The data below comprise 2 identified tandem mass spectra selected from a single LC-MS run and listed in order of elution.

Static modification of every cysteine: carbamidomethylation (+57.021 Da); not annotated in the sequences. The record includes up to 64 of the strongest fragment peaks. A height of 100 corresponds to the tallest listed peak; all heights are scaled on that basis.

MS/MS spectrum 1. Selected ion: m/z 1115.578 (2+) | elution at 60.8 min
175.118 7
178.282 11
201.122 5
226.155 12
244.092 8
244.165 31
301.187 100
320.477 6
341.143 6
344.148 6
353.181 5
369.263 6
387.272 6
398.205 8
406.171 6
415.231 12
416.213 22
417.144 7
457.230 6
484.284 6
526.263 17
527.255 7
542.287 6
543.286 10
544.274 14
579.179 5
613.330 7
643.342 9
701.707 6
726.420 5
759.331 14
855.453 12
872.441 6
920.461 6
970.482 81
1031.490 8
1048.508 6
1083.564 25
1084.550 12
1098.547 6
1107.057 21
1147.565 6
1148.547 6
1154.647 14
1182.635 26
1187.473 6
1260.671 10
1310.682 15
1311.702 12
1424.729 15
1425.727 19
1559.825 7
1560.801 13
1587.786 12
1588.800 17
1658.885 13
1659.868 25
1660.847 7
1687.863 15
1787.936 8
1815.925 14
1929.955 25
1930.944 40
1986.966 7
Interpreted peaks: y2-H2O at 226.155, internal-QN[Deamidated] at 244.092, y2 at 244.165, y3 at 301.187, b3 at 369.263, y4-H2O at 398.205, internal-QNY at 406.171, y4 at 416.213, internal-EDLV at 457.230, b4 at 484.284, y5-NH3 at 527.255, b9^2+ at 542.287, y5 at 544.274, b5 at 613.330, y6 at 643.342, b6 at 726.420, b7 at 855.453, y8 at 920.461, b8 at 970.482, y9-NH3 at 1031.490, y9 at 1048.508, b9 at 1083.564, precursor-NH3^2+ at 1107.057, y10 at 1147.565, a10 at 1154.647, b10 at 1182.635, y11 at 1260.671, b11 at 1310.682, b12 at 1424.729, b12 13C at 1425.727, b13 at 1587.786, b13 13C at 1588.800, b16 at 1929.955, b16 13C at 1930.944, b17 at 1986.966
Peptide: VLRDELEDLVQNYVQN[Deamidated]GPK
Certainty: high
Other possibilities: none in contention
Matched intensity: 69%

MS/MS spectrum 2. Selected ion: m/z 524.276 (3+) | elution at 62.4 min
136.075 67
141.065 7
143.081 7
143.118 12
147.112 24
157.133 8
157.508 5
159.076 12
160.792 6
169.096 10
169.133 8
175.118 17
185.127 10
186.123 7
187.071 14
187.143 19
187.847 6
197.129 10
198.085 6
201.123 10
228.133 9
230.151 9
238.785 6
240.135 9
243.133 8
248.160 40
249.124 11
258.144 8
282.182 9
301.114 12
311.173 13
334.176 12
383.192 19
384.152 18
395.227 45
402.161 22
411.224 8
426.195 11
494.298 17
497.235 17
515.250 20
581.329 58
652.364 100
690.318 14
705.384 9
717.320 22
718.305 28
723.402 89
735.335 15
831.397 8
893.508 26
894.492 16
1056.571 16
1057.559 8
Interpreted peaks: imm Y at 136.075, internal-AA at 143.081, y1 at 147.112, internal-LA-CO at 157.133, a2 at 159.076, internal-LA at 185.127, b2 at 187.071, y2-H2O at 230.151, internal-ASV-H2O at 240.135, y2 at 248.160, internal-FT at 249.124, internal-ASV at 258.144, b3 at 301.114, internal-IYG at 334.176, b4-H2O at 384.152, y3 at 395.227, b4 at 402.161, y4 at 494.298, b5-H2O at 497.235, b5 at 515.250, y5 at 581.329, y6 at 652.364, b7-H2O at 717.320, b7-NH3 at 718.305, y7 at 723.402, b7 at 735.335, y9 at 893.508, y10 at 1056.571
Peptide: AN[Deamidated]NTIYGLAASVFTK
Certainty: high
Other possibilities: none in contention
Matched intensity: 74%

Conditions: Protein cleavage by trypsin. Mass spectrometer used: Orbitrap Fusion Lumos.